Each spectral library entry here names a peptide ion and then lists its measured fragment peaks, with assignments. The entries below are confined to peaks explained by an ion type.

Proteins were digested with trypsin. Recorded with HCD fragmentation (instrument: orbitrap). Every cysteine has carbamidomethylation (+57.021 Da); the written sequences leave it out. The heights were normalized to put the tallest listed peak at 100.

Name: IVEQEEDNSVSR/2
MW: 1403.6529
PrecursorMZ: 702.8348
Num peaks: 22
175.1199 15 y1
185.1649 91 a2
213.1601 48 b2
229.1178 11 int. VE
240.0985 25 int. EQ-H2O
258.1107 12 int. EQ
262.1508 23 y2
448.2518 12 y4
523.2303 14 y9-H2O++
532.2391 8 y9++
562.2921 24 y5
588.2481 8 y10-NH3++
677.3229 32 y6
806.3668 44 y7
935.4061 57 y8
1045.4607 10 y9-H2O
1046.4419 14 y9-NH3
1063.4667 38 y9
1174.4988 16 y10-H2O
1175.4871 13 y10-NH3
1192.5073 100 y10
1291.5656 13 y11
ID confidence: 99%